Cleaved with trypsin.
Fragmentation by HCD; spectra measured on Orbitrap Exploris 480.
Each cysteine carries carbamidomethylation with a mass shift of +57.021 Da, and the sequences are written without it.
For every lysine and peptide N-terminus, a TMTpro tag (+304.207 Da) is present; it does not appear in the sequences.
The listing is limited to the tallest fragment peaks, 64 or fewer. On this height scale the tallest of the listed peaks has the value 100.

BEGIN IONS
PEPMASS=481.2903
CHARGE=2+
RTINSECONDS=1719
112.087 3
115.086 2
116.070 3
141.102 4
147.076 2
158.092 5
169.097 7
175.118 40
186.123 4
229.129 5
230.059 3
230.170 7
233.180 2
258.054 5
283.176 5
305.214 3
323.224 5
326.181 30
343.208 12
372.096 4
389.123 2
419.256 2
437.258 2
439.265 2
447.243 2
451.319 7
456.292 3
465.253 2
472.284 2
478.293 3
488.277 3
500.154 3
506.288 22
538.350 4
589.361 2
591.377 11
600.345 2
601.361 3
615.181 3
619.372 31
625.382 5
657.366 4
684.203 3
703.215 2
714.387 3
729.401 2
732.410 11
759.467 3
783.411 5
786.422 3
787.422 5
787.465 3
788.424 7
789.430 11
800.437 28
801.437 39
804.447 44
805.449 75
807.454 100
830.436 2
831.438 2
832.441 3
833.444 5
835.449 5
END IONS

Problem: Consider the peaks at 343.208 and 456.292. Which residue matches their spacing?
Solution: Delta = 113.084; match: leucine or isoleucine (L/I) (residue mass 113.084).

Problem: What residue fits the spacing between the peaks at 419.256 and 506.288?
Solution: Delta = 87.032; match: serine (S) (residue mass 87.032).

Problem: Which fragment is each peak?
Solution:
y1 +R: 175.118
y3 +PA: 343.208
y4 +L: 456.292
y6 +GS: 600.345
b2 +GG: 419.256
b3 +S: 506.288
b4 +L: 619.372
b6 +PA: 787.465
y1-NH3: 158.092
y2-NH3: 229.129
y3-NH3: 326.181
y4-NH3: 439.265
b3-H2O: 488.277
b4-H2O: 601.361
a3: 478.293
a4: 591.377
a6: 759.467
precursor-H2O^2: 472.284
Imm-R-NH3: 112.087
intact tag: 305.214

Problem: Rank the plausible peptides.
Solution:
- GGSLPAR, probability 98%

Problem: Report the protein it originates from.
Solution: Basement membrane-specific heparan sulfate proteoglycan core protein (HSPG2, P98160), residues 2189 to 2195.

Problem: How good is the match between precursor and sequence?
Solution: Theory gives m/z 481.2911; the error is then -1.7 ppm.

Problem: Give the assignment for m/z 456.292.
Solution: m/z 456.292 represents y4, namely the last 4 residues (LPAR), charge 1+.

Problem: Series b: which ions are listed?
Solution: b2, b3, b4 and b6.